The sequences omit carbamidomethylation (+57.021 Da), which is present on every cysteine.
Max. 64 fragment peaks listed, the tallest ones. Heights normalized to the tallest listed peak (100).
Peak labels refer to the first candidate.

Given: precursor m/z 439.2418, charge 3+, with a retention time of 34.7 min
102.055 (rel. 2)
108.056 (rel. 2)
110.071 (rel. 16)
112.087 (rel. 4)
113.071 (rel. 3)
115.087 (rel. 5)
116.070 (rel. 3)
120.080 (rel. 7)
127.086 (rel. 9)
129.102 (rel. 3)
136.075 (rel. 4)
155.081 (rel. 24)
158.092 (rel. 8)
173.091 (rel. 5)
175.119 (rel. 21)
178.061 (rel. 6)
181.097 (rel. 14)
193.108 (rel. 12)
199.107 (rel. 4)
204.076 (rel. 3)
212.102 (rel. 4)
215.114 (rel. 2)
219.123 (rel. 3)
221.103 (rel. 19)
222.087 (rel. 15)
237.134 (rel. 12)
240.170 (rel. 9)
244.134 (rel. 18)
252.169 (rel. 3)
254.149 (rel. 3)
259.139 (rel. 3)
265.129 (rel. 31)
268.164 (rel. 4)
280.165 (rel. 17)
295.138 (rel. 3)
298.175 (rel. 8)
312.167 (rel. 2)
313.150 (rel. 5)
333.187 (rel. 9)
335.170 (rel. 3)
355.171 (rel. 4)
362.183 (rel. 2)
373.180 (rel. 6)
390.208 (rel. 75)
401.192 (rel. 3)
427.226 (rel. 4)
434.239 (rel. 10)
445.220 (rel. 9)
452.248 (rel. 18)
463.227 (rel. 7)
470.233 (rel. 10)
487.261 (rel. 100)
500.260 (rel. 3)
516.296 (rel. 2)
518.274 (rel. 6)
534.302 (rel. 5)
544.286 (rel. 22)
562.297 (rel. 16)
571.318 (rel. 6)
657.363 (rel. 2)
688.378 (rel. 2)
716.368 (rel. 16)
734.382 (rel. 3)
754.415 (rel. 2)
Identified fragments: 175.12 (y1), 333.19 (y3), 390.21 (y4), 487.26 (y5), 244.13 (y5(2+)), 657.36 (y7), 754.42 (y8), 265.13 (b2), 362.18 (b3), 463.23 (b4), 562.30 (b5), 716.37 (b7), 158.09 (y1-17), 259.14 (y2-17), 373.18 (y4-17), 470.23 (y5-17), 445.22 (b4-18), 544.29 (b5-18), 237.13 (a2), 534.30 (a5), 688.38 (a7), 127.09 (internal PG-28), 155.08 (internal PG), 181.10 (internal PT-18), 199.11 (internal PT), 212.10 (internal PGG), 254.15 (internal VPG), 268.16 (internal PGI), 280.17 (internal PTV-18), 298.18 (internal PTV), 313.15 (internal PGGT), 452.25 (internal PTVPG), 110.07 (H immonium), 112.09 (R-17 immonium)
Best match: (+26)-THPTVPGIPGGTR, 85%
Theoretical neutral mass: 1314.7044 Da | Precursor mass error: -0.7 ppm | Cleavages seen: 10 of 12 | Source protein: Basic helix-loop-helix ARNT-like protein 1 (BMAL1, O00327) | Position in protein: 477-489 | Organism: Homo sapiens | Precursor neutral mass: 1314.704 Da | Residues the ladder does not order: T1-H2, G11-T12

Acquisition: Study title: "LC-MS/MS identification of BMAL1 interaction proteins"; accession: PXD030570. Biological source: Homo sapiens. The study examines how the circadian clock protein BMAL1 protects primate mesenchymal progenitor cells from aging by stabilizing heterochromatin and silencing LINE1. This dataset identifies BMAL1-interacting proteins by pull-down with BMAL1 as bait compared with a luciferase (Luc) control, followed by LC-MS/MS. Pull-down proteins separated by gel; bands excised and in-gel digested; nanoLC (Easy nLC 1000) coupled to Q Exactive, data-dependent acquisition, MS1 resolution 70,000, m/z 300–1600. Enzymatic digestion was performed using trypsin. Tandem mass spectra were obtained on Q Exactive by means of HCD fragmentation.